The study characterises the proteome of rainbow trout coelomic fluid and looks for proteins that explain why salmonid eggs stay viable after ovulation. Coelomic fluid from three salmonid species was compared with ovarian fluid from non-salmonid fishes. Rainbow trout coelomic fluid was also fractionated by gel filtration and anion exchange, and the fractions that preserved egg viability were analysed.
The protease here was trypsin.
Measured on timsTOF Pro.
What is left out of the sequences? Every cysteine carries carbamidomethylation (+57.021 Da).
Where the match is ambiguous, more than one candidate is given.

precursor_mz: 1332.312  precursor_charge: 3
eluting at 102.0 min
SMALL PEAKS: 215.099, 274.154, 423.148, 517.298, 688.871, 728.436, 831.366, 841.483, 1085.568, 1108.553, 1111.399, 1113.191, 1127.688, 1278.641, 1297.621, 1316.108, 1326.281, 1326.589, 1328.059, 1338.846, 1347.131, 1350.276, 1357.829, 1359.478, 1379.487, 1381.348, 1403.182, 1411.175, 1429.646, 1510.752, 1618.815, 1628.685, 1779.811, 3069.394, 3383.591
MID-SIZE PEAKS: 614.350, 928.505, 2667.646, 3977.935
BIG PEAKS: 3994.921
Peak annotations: y5+ = 517.298, y6+ = 614.350, y8+ = 841.483, y9+ = 928.505, y16+ = 1779.811, y25++ = 1403.182, b2+ = 215.099, b8+ = 831.366, b20++ = 1108.553, p+ = 3994.921
Candidate sequences:
1) DVDDTLTAFVLITM[+15.9949]LEAHTICENYDGISNLPGAIEK	60%
Precursor neutral mass: 3993.914 Da